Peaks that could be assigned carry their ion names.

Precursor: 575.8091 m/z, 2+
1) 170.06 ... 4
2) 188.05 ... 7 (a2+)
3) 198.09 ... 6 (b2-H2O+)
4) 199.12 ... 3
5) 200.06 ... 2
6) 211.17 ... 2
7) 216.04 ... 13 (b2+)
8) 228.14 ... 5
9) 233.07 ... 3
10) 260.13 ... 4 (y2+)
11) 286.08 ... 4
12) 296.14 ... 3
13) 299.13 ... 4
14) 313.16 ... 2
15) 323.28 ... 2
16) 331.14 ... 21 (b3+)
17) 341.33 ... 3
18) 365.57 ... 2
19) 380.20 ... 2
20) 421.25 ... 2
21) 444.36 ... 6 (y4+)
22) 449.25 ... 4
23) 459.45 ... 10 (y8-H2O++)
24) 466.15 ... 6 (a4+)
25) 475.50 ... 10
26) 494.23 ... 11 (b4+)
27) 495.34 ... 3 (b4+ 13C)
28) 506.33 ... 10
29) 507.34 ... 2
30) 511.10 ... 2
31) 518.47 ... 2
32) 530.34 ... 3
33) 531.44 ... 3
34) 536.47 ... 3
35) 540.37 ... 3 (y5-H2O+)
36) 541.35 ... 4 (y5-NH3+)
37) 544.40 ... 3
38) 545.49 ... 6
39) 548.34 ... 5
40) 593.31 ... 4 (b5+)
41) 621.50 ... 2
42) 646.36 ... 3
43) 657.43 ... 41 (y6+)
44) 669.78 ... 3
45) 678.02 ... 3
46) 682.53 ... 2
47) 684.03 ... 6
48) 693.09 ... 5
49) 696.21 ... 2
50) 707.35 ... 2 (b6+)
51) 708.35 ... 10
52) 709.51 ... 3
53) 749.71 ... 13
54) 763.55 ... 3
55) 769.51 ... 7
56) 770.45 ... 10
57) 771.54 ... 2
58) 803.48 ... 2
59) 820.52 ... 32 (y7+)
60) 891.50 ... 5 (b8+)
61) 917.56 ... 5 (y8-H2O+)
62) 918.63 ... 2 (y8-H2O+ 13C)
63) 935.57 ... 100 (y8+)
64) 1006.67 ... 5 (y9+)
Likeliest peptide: [+57.0215]-SADYVNLALK
Estimated probability: 0.75

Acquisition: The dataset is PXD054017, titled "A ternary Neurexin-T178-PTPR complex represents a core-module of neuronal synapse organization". The study covers Mus musculus and Rattus norvegicus. Sample details: material: brain membrane fraction; treatment: affinity purification with anti-NRX1-3; method: Orbitrap Elite, CID top10. Peptides were produced with trypsin as the protease. Fragment masses are of low resolution, good to about 0.5 m/z.